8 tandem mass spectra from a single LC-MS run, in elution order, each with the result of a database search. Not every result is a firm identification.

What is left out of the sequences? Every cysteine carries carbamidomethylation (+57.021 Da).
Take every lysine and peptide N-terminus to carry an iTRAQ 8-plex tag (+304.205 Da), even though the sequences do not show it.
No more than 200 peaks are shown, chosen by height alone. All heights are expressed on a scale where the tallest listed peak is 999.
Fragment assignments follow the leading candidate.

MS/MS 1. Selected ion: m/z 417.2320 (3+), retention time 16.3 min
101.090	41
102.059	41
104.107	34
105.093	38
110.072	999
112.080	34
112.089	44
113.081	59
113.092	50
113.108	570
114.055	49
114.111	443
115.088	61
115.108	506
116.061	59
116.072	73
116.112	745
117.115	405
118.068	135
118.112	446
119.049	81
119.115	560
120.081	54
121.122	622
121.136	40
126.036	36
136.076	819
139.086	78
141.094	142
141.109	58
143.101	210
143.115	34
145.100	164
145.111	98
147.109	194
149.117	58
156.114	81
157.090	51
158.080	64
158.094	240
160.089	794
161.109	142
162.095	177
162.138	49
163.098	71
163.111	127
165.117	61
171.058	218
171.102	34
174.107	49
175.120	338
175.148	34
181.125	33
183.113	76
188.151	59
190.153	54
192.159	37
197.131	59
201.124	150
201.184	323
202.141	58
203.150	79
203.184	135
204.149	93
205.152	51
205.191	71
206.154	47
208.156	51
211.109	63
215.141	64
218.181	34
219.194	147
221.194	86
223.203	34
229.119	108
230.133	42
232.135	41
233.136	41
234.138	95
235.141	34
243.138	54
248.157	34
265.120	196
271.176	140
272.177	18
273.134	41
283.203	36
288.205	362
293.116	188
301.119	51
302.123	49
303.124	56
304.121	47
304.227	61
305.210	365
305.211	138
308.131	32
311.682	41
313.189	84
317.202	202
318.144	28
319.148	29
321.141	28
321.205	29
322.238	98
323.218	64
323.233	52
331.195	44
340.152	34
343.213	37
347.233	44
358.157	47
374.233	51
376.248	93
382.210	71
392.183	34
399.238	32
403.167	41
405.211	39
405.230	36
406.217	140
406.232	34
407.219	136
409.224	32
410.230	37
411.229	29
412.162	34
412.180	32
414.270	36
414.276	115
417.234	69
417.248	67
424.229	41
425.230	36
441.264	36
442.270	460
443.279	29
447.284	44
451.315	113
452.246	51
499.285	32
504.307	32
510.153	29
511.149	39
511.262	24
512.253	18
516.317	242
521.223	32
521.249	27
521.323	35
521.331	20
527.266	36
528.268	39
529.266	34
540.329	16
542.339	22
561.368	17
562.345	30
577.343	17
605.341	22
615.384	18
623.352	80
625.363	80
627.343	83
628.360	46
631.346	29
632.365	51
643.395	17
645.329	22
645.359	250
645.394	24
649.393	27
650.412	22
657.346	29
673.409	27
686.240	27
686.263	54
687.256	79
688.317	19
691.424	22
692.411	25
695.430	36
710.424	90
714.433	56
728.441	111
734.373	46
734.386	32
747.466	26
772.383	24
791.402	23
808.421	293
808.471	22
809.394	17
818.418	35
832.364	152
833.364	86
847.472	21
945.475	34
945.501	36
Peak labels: 175.120 -> y1+ +R; 288.205 -> y2+ +I; 516.317 -> y4+ +VE; 645.359 -> y5+ +E; 808.421 -> y6+ +Y; 442.270 -> b1+ +H; 605.341 -> b2+ +Y; 734.373 -> b3+ +E; 158.094 -> y1-NH3+; 271.176 -> y2-NH3+; 399.238 -> y3-H2O+; 499.285 -> y4-NH3+; 627.343 -> y5-H2O+; 791.402 -> y6-NH3+; 414.276 -> a1+; 577.343 -> a2+; 417.234 -> precursor+++; 392.183 -> internal YEV; 521.223 -> internal YEVE; 110.072 -> H immonium; 136.076 -> Y immonium; 305.211 -> whole tag; 113.108 -> tag reporter; 114.111 -> tag reporter; 115.108 -> tag reporter; 116.112 -> tag reporter; 117.115 -> tag reporter; 118.112 -> tag reporter; 119.115 -> tag reporter; 121.122 -> tag reporter; 272.177 -> y2-NH3+ 13C
Shortlist:
#1 HYEVEIR (0.65)
Neutral mass: 1248.674 Da

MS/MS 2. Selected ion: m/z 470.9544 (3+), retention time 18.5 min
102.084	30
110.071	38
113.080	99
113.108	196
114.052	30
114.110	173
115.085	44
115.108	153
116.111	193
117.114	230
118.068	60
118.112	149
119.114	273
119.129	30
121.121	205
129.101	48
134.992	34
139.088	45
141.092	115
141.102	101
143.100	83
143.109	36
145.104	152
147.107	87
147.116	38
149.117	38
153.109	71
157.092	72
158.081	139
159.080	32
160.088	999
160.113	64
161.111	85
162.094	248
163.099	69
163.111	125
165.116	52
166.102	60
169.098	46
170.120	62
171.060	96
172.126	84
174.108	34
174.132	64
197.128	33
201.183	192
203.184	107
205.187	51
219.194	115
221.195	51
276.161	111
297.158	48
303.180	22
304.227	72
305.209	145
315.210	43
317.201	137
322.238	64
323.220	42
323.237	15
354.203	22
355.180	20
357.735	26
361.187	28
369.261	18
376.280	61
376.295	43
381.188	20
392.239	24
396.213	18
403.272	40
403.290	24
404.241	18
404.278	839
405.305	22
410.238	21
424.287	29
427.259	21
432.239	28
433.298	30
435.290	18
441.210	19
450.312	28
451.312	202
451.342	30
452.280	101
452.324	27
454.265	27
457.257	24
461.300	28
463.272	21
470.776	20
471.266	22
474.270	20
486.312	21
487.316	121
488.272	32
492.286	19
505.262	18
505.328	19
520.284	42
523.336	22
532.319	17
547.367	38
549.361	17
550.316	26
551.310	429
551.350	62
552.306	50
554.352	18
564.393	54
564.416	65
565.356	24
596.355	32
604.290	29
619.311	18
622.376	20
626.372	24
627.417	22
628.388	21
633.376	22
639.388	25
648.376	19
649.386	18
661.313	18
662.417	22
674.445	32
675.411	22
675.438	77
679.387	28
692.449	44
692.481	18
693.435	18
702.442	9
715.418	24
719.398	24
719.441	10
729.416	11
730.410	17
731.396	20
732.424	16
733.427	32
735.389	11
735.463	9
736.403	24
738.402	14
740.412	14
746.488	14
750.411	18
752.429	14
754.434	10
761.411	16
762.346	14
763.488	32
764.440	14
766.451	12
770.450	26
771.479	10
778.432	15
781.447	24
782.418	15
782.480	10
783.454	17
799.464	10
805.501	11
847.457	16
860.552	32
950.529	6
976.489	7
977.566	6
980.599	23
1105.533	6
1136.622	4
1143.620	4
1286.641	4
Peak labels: 451.312 -> y1+ +K; 564.393 -> y2+ +L; 692.449 -> y3+ +Q; 763.488 -> y4+ +A; 860.552 -> y5+ +P; 404.278 -> b1+ +V; 551.310 -> b2+ +M(+15.99); 719.398 -> b4+ +PA; 847.457 -> b5+ +Q; 547.367 -> y2-NH3+; 674.445 -> y3-H2O+; 675.438 -> y3-NH3+; 783.454 -> b5-CH4SO+; 376.280 -> a1+; 410.238 -> internal PAQL; 305.209 -> whole tag; 113.108 -> tag reporter; 114.110 -> tag reporter; 115.108 -> tag reporter; 116.111 -> tag reporter; 117.114 -> tag reporter; 118.112 -> tag reporter; 119.114 -> tag reporter; 121.121 -> tag reporter
Shortlist:
#1 VM(+15.99)PAQLK (0.99)
Modifications: oxidation on M2; Bond coverage: 6 of 6; Neutral mass: 1409.841 Da

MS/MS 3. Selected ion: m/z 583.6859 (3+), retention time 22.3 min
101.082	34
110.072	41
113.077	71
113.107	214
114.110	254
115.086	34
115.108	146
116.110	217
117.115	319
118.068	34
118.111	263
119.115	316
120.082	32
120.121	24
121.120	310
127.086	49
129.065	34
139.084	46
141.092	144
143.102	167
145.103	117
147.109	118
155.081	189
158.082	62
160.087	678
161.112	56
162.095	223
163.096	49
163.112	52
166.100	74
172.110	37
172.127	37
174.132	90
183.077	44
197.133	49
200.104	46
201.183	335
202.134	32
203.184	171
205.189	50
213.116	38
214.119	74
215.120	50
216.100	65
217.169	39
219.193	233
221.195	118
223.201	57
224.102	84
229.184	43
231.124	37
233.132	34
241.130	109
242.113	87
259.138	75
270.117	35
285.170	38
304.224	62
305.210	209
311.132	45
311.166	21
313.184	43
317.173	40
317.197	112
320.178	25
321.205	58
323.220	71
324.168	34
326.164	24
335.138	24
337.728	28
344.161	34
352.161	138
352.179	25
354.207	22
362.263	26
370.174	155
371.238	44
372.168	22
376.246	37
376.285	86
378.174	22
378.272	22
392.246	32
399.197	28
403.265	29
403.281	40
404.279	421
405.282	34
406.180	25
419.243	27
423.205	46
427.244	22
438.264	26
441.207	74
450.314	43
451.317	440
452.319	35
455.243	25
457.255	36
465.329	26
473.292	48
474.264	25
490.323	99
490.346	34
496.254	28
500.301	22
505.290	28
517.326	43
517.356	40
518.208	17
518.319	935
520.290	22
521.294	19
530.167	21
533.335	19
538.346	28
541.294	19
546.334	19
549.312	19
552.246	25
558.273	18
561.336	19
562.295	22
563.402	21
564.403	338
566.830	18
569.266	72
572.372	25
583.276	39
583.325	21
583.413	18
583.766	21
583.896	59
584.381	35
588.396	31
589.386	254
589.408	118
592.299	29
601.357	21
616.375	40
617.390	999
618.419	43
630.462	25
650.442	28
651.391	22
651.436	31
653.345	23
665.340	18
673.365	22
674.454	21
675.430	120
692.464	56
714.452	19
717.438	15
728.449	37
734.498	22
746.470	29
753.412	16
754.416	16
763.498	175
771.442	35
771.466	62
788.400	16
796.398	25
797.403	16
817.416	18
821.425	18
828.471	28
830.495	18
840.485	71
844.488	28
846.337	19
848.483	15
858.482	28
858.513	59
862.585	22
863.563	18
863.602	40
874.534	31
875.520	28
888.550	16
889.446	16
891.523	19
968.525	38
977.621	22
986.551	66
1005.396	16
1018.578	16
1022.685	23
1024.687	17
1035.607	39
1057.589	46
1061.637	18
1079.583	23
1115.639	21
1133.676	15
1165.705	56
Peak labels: 451.317 -> y1+ +K; 564.403 -> y2+ +L; 692.464 -> y3+ +Q; 763.498 -> y4+ +A; 1035.607 -> y7+ +GSQ; 566.830 -> y8++ +P; 616.375 -> y9++ +V; 404.279 -> b1+ +V; 518.319 -> b2+ +N; 617.390 -> b3+ +V; 714.452 -> b4+ +P; 771.466 -> b5+ +G; 858.513 -> b6+ +S; 986.551 -> b7+ +Q; 1057.589 -> b8+ +A; 675.430 -> y3-NH3+; 746.470 -> y4-NH3+; 874.534 -> y5-NH3+; 1018.578 -> y7-NH3+; 1115.639 -> y8-NH3+; 840.485 -> b6-H2O+; 968.525 -> b7-H2O+; 376.285 -> a1+; 490.323 -> a2+; 589.408 -> a3+; 224.102 -> internal PGS-H2O; 242.113 -> internal PGS; 313.184 -> internal AQL; 441.207 -> internal PGSQA; 569.266 -> internal PGSQAQ; 305.210 -> whole tag; 113.107 -> tag reporter; 114.110 -> tag reporter; 115.108 -> tag reporter; 116.110 -> tag reporter; 117.115 -> tag reporter; 118.111 -> tag reporter; 119.115 -> tag reporter; 120.121 -> tag reporter; 121.120 -> tag reporter; 405.282 -> b1+ 13C; 452.319 -> y1+ 13C
Shortlist:
#1 VNVPGSQAQLK (0.99)
Modifications: only the fixed ones; Bond coverage: 10 of 10; Protein's organism: Mus musculus; Neutral mass: 1748.036 Da

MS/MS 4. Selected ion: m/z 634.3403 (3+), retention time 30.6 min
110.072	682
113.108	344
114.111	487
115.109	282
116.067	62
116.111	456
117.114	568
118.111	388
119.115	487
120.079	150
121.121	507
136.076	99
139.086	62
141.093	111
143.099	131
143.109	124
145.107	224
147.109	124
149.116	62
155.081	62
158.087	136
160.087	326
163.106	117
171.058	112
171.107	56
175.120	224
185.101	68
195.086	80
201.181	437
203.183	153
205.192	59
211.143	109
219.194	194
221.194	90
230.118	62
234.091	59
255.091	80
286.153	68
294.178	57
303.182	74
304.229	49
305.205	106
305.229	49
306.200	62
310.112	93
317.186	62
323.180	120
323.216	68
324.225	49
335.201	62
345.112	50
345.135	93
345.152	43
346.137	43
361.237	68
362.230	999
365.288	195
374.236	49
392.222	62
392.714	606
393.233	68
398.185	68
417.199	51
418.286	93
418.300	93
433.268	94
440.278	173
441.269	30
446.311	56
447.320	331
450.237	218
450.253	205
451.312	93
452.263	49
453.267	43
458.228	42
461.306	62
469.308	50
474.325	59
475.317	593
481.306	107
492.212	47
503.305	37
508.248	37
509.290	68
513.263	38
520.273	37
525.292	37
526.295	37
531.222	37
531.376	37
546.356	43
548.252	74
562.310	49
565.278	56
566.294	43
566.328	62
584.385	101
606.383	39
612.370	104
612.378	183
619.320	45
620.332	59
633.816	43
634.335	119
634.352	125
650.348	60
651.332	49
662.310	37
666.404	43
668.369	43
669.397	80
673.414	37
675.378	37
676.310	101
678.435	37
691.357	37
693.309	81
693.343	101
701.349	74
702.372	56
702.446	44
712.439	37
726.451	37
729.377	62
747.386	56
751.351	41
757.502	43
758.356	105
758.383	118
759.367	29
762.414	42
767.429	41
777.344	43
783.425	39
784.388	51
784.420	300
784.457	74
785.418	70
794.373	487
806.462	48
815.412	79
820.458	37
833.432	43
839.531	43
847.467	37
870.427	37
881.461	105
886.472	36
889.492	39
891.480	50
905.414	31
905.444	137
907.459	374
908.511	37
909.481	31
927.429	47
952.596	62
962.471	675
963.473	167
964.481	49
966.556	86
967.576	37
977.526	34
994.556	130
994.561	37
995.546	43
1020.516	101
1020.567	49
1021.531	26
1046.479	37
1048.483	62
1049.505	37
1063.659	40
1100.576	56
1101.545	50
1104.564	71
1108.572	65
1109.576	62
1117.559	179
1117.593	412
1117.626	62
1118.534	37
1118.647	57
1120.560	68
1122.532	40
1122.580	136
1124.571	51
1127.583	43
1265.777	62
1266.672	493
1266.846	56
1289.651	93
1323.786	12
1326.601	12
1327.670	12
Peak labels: 175.120 -> y1+ +R; 303.182 -> y2+ +Q; 450.253 -> y3+ +F; 565.278 -> y4+ +D; 693.343 -> y5+ +Q; 794.373 -> y6+ +T; 907.459 -> y7+ +L; 1117.593 -> y9+ +PL; 1289.651 -> y11+ +GD; 362.230 -> b1+ +G; 475.317 -> b2+ +L; 612.378 -> b3+ +H; 669.397 -> b4+ +G; 335.201 -> b4++; 784.420 -> b5+ +D; 392.714 -> b5++; 881.461 -> b6+ +P; 994.556 -> b7+ +L; 286.153 -> y2-NH3+; 548.252 -> y4-NH3+; 676.310 -> y5-NH3+; 777.344 -> y6-NH3+; 1100.576 -> y9-NH3+; 447.320 -> a2+; 584.385 -> a3+; 195.086 -> internal HG; 211.143 -> internal PL; 310.112 -> internal HGD; 324.225 -> internal PLL; 110.072 -> H immonium; 113.108 -> tag reporter; 114.111 -> tag reporter; 115.109 -> tag reporter; 116.111 -> tag reporter; 117.114 -> tag reporter; 118.111 -> tag reporter; 119.115 -> tag reporter; 121.121 -> tag reporter; 785.418 -> b5+ 13C
Shortlist:
#1 GLHGDPLLTQDFQR (0.99)
Modifications: only the fixed ones; Bond coverage: 13 of 13; Protein's organism: Mus musculus; Neutral mass: 1899.999 Da

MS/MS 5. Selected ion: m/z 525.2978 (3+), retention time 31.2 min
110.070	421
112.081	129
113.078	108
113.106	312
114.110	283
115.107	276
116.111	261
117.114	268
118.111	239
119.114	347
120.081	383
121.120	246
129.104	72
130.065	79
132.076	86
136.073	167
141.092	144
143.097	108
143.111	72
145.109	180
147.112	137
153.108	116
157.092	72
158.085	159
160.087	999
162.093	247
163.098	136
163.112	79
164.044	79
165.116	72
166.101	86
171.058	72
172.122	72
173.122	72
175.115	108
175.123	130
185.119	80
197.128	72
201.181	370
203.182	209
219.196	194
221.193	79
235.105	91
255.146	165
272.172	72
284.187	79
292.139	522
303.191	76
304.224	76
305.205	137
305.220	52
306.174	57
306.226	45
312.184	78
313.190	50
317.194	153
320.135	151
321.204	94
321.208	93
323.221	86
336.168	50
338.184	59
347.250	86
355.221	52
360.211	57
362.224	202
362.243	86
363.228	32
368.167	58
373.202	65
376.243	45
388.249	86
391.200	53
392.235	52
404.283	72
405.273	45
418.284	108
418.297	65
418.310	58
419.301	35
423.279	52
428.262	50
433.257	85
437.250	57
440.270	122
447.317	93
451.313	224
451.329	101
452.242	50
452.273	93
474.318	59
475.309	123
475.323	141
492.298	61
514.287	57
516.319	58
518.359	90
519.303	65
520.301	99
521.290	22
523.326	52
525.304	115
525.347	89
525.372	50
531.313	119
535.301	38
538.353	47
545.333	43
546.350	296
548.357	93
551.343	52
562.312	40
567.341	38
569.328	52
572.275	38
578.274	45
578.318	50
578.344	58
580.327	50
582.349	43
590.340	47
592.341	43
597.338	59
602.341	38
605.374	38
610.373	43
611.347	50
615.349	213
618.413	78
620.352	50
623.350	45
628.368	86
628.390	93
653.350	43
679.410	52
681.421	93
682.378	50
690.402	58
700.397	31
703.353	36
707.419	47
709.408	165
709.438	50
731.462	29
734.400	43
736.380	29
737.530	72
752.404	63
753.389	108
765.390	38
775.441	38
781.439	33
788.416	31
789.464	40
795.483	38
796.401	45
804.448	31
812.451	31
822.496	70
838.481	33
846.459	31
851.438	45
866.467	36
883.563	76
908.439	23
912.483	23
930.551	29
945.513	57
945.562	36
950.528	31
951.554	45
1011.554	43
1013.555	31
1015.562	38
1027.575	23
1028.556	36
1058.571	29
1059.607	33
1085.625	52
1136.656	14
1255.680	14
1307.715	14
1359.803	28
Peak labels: 272.172 -> y2+ +PR; 615.349 -> y5+ +TEL; 752.404 -> y6+ +H; 433.257 -> y7++ +L; 1028.556 -> y8+ +Y; 475.323 -> b2+ +GL; 546.350 -> b3+ +A; 709.408 -> b4+ +Y; 822.496 -> b5+ +L; 700.397 -> b10++; 255.146 -> y2-NH3+; 597.338 -> y5-H2O+; 734.400 -> y6-H2O+; 447.317 -> a2+; 518.359 -> a3+; 681.421 -> a4+; 519.303 -> precursor-H2O+++; 525.304 -> precursor+++; 110.070 -> H immonium; 136.073 -> Y immonium; 113.106 -> tag reporter; 114.110 -> tag reporter; 115.107 -> tag reporter; 116.111 -> tag reporter; 117.114 -> tag reporter; 118.111 -> tag reporter; 119.114 -> tag reporter; 121.120 -> tag reporter
Shortlist:
#1 GLAYLHTELPR (0.40)
Neutral mass: 1572.872 Da

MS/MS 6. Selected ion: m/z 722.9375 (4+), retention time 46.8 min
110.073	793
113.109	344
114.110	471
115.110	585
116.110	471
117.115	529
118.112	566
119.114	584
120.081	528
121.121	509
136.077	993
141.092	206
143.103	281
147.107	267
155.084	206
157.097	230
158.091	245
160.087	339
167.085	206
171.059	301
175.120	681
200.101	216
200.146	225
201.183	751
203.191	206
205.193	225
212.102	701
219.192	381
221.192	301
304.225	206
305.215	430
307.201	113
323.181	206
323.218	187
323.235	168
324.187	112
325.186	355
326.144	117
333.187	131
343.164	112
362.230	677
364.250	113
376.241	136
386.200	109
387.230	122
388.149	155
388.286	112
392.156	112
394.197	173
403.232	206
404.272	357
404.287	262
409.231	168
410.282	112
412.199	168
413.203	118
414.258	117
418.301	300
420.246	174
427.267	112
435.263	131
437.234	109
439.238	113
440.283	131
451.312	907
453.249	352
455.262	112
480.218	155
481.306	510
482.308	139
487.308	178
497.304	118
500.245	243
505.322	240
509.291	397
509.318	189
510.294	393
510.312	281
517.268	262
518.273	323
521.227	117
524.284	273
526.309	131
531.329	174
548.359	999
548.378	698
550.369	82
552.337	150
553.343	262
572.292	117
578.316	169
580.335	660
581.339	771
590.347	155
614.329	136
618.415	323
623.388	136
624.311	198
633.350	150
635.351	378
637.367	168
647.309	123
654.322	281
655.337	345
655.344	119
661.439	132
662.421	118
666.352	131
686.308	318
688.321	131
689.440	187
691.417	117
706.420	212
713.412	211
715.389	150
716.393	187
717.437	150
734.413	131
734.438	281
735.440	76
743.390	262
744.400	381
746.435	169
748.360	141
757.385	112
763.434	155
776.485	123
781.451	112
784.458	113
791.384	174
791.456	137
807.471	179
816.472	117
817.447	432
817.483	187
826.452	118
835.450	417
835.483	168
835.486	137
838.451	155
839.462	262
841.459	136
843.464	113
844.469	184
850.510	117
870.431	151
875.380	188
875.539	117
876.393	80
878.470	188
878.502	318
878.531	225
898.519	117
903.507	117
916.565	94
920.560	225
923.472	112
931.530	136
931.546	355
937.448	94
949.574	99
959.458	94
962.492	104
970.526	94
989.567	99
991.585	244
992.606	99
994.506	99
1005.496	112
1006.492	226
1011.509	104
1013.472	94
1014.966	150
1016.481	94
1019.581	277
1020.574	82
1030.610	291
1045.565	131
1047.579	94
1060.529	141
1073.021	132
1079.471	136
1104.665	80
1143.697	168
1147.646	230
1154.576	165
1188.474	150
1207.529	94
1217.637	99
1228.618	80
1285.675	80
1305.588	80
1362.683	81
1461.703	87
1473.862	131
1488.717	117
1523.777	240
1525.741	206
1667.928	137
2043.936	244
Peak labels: no ion series assigned
Shortlist: none found
Neutral mass: 2887.721 Da

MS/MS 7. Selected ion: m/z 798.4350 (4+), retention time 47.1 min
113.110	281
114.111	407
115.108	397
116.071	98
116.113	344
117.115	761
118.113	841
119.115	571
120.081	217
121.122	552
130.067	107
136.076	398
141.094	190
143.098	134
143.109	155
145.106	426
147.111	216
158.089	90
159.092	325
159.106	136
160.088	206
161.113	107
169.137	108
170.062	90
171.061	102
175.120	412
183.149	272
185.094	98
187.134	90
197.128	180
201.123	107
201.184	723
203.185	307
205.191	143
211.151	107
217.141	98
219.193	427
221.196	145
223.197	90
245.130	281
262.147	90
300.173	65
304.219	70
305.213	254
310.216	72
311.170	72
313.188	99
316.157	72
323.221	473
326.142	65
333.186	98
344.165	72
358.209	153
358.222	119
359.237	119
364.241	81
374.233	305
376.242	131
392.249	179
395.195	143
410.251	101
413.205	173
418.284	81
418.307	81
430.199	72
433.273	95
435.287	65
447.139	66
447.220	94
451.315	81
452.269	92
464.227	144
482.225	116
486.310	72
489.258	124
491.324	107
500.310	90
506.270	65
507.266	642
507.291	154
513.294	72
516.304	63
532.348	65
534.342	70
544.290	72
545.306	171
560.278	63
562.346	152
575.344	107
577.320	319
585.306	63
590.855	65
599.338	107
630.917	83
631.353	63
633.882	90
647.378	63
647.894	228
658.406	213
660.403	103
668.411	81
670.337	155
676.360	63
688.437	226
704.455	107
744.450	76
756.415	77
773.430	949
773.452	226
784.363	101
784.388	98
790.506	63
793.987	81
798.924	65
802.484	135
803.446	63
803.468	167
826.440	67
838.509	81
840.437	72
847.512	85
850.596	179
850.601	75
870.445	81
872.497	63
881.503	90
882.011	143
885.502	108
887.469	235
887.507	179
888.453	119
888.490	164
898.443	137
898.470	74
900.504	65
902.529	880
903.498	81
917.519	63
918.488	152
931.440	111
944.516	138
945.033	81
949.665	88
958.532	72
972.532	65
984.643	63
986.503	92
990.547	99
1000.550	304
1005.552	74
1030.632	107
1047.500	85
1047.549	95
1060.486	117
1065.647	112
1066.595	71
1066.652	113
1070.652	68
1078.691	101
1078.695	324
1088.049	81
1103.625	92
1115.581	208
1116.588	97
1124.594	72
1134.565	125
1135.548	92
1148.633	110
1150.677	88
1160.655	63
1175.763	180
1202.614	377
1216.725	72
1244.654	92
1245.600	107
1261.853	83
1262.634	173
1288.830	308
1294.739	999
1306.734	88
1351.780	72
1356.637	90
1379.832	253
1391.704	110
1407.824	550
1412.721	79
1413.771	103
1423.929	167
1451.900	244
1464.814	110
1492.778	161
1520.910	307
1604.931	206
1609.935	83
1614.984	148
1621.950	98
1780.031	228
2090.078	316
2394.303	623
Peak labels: 175.120 -> y1+ +R; 575.344 -> y5+; 688.437 -> y6+ +L; 803.468 -> y7+ +D; 918.488 -> y8+ +D; 1047.549 -> y9+ +E; 1134.565 -> y10+ +S; 1262.634 -> y11+ +Q; 850.596 -> b2+ +IK; 949.665 -> b3+ +V; 1078.695 -> b4+ +E; 1175.763 -> b5+ +P; 1288.830 -> b6+ +L; 1451.900 -> b7+ +Y; 1614.984 -> b8+ +Y; 358.209 -> y3-NH3+; 1245.600 -> y11-NH3+; 136.076 -> Y immonium; 159.092 -> W immonium; 305.213 -> whole tag; 113.110 -> tag reporter; 114.111 -> tag reporter; 115.108 -> tag reporter; 116.113 -> tag reporter; 117.115 -> tag reporter; 118.113 -> tag reporter; 119.115 -> tag reporter; 121.122 -> tag reporter
Shortlist:
#1 IKVEPLYYWQQSEDDLTVTVR (0.99)
Modifications: only the fixed ones; Bond coverage: 15 of 20; Protein's organism: Mus musculus; Neutral mass: 3189.711 Da

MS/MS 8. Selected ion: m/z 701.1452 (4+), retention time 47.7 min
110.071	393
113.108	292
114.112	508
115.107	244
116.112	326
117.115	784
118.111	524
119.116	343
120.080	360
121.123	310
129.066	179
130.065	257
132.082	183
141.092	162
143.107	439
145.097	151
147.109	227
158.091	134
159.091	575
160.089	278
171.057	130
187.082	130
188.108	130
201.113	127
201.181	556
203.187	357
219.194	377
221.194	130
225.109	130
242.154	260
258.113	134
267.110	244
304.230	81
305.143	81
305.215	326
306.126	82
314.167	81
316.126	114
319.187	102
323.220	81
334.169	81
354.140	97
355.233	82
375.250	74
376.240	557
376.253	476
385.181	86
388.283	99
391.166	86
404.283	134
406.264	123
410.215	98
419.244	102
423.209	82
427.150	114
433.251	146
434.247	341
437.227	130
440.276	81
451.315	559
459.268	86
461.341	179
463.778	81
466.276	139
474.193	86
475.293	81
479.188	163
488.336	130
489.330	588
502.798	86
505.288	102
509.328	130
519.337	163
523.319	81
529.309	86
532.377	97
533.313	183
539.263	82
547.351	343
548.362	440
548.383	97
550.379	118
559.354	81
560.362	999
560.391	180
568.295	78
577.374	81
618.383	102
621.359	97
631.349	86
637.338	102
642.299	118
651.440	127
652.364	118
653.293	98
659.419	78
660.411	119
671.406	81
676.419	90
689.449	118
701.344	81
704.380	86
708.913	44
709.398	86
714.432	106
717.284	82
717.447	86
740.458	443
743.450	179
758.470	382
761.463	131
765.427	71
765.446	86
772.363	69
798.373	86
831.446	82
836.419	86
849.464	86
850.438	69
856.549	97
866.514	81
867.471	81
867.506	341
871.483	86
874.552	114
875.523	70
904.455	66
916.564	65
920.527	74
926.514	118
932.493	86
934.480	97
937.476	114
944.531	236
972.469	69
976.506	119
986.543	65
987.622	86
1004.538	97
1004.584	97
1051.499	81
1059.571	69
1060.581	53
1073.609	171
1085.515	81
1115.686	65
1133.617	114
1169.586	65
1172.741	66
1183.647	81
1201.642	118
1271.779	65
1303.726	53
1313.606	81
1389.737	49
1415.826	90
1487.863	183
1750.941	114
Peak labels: 451.315 -> y1+ +K; 550.379 -> y2+ +V; 651.440 -> y3+ +T; 867.506 -> y5+ +SE; 1004.584 -> y6+ +H; 1133.617 -> y7+ +E; 1303.726 -> y9+ +GL; 652.364 -> y9++; 708.913 -> y10++ +L; 1487.863 -> y11+ +A; 376.253 -> b1+ +A; 489.330 -> b2+ +L; 560.362 -> b3+ +A; 758.470 -> b5+ +PT; 1073.609 -> b7+ +WE; 1201.642 -> b8+ +Q; 986.543 -> y6-H2O+; 920.527 -> y14-H2O++; 740.458 -> b5-H2O+; 1183.647 -> b8-H2O+; 461.341 -> a2+; 532.377 -> a3+; 354.140 -> internal EHS; 355.233 -> internal LALG; 110.071 -> H immonium; 159.091 -> W immonium; 305.215 -> whole tag; 113.108 -> tag reporter; 114.112 -> tag reporter; 115.107 -> tag reporter; 116.112 -> tag reporter; 117.115 -> tag reporter; 118.111 -> tag reporter; 119.116 -> tag reporter; 121.123 -> tag reporter
Shortlist:
#1 ALAPTWEQLALGLEHSETVK (0.99)
Modifications: only the fixed ones; Bond coverage: 15 of 19; Protein's organism: Mus musculus; Neutral mass: 2800.552 Da

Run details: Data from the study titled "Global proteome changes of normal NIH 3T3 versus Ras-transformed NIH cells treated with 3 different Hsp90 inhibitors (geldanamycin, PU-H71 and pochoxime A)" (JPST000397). The sample was obtained from Mus musculus. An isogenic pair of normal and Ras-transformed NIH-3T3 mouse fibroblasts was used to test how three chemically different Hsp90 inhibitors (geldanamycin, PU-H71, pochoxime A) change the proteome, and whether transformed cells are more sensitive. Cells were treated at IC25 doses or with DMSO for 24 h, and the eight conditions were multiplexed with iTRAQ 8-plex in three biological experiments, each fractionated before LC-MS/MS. Sample details: material: cultured fibroblast cells; time: 24 h treatment; medium: DMEM with 10% fetal bovine serum; mixed in run: normal NIH-3T3 and Ras-transformed NIH-3T3 cells treated with vehicle (DMSO), geldanamycin, PU-H71 or pochoxime A. For digestion, trypsin was used. The peptides were measured on TripleTOF 5600.